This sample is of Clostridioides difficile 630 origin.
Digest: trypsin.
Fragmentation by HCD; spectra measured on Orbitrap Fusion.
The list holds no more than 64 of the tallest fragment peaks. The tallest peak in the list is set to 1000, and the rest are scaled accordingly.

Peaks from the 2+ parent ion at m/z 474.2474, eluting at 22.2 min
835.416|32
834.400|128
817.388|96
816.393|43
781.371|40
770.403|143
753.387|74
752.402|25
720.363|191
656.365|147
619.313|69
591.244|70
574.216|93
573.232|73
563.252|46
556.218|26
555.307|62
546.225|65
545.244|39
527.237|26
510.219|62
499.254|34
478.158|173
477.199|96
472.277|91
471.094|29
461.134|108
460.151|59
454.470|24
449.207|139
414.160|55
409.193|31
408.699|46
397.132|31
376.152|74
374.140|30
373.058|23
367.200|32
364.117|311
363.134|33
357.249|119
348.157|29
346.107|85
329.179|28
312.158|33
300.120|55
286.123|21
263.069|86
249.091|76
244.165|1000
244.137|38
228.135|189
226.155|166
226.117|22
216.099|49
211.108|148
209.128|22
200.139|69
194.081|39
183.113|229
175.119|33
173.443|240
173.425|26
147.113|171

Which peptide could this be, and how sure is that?
LNTM[+15.9949]DIPK
Confidence: 0.99

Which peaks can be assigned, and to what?
147.113 y1; 200.139 a2; 211.108 b2-NH3; 216.099 internal NT; 226.155 y2-H2O; 228.135 b2; 244.165 y2; 249.091 internal TM[+15.9949]; 263.069 internal M[+15.9949]D; 312.158 b3-NH3; 329.179 b3; 346.107 internal TM[+15.9949]D-H2O; 357.249 y3; 363.134 internal NTM[+15.9949]; 364.117 internal TM[+15.9949]D; 376.152 internal M[+15.9949]DI; 408.699 y7-H2O++; 409.193 y7-NH3++; 472.277 y4; 477.199 internal TM[+15.9949]DI; 478.158 internal NTM[+15.9949]D; 563.252 a5; 573.232 b5-H2O; 574.216 b5-NH3; 591.244 b5; 619.313 y5; 656.365 y6-CH4SO; 720.363 y6; 770.403 y7-CH4SO; 816.393 y7-H2O; 834.400 y7

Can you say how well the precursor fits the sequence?
Calculated m/z: 474.2470; error: +0.9 ppm.

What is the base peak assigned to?
m/z 244.165, ion y2, the last 2 residues (PK), charge 1+.

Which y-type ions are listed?
y1, y2, y3, y4, y5, y6 and y7.

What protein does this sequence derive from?
Stage 0 sporulation protein A homolog (spo0A, P52938), residues 76 to 83 (other genes whose proteins hold it: 1).